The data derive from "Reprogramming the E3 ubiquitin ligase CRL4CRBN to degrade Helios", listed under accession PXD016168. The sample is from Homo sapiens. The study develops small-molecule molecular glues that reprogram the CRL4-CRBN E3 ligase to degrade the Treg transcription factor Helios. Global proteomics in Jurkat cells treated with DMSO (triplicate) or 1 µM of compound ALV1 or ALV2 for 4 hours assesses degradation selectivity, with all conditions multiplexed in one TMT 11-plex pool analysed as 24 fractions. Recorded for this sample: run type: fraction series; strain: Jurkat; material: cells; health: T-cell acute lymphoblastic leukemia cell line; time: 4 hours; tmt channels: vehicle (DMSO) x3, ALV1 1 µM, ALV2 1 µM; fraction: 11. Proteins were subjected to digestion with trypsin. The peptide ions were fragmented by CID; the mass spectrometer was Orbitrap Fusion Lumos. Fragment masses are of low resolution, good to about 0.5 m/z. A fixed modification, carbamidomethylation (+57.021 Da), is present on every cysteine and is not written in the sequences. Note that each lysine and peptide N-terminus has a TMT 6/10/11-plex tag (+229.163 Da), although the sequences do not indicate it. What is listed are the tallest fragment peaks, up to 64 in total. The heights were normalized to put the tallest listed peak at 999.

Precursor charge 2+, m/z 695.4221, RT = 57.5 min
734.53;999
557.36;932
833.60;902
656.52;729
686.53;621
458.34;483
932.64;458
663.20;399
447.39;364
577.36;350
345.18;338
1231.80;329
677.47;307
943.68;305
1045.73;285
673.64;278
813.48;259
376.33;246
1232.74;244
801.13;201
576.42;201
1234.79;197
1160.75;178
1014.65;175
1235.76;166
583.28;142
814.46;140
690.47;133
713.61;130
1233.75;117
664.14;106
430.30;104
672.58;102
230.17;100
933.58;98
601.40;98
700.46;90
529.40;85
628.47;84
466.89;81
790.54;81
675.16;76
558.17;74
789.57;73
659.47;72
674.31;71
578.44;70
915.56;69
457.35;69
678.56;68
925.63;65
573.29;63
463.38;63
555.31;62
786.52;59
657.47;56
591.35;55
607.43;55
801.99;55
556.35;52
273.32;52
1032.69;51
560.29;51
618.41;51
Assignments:
734.53 → y5+
557.36 → b3+
833.60 → y6+
656.52 → b4+
686.53 → parent-H2O++
458.34 → b2+
932.64 → y7+
447.39 → y2+
345.18 → b1+
677.47 → y4+
943.68 → b7+
1045.73 → y8+
376.33 → y1+
576.42 → y3+
1014.65 → b8+
713.61 → b5+
430.30 → a2+ or y2-NH3+
933.58 → y7+ isotope
529.40 → a3+
628.47 → a4+
466.89 → y7++
558.17 → b3+ isotope
659.47 → y4-H2O+
678.56 → y4+ isotope
925.63 → b7-H2O+
786.52 → a6+
657.47 → b4+ isotope
Matches:
  DLVVGTEAK (confidence 0.99)
Chemical formula: C56[13C]8H110N12[15N]2O19; Monoisotopic mass: 1388.8281 Da; Intensity explained: 64%; Bond coverage: 8 of 8; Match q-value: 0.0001; Protein's organism: Homo sapiens; Stretches of unproven order: none